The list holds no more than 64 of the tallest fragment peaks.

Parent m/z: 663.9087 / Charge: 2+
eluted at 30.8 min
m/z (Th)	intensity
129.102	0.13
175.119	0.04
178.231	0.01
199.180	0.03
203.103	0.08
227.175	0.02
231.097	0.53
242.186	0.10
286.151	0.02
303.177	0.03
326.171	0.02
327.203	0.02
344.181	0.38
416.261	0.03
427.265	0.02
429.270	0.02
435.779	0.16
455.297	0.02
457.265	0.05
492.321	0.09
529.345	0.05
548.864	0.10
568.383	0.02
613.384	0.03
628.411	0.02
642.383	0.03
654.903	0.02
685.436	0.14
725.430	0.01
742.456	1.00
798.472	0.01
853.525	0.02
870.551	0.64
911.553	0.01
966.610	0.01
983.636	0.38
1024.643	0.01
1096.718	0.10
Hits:
  TEILKGGVLIQR (99%)
Bonds covered: 11 of 11; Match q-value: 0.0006; Taxon: Homo sapiens; Precursor neutral mass: 1325.803 Da; Cleavage: one end was not made by the enzyme; Order not fixed by the main ion series: none
What each peak is:
* 175.119 = y(1)+
* 199.180 = IL-CO internal
* 203.103 = a(2)+
* 227.175 = IL internal
* 231.097 = b(2)+
* 242.186 = LK internal
* 286.151 = y(2)-NH3+
* 303.177 = y(2)+
* 326.171 = b(3)-H2O+
* 327.203 = GGVL internal
* 344.181 = b(3)+
* 416.261 = y(3)+
* 427.265 = y(8)-NH3++
* 429.270 = a(4)+
* 435.779 = y(8)++
* 457.265 = b(4)+
* 492.321 = y(9)++
* 529.345 = y(4)+
* 548.864 = y(10)++
* 613.384 = y(11)++
* 628.411 = y(5)+
* 642.383 = b(6)+
* 654.903 = p-H2O++
* 685.436 = y(6)+
* 725.430 = y(7)-NH3+
* 742.456 = y(7)+
* 798.472 = b(8)+
* 853.525 = y(8)-NH3+
* 870.551 = y(8)+
* 911.553 = b(9)+
* 966.610 = y(9)-NH3+
* 983.636 = y(9)+
* 1024.643 = b(10)+
* 1096.718 = y(10)+

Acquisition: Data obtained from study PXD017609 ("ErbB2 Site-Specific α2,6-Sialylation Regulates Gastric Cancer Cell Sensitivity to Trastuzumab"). Sample organism: Homo sapiens. The peptides result from digestion with trypsin. Instrument = Orbitrap Fusion; fragmentation = HCD.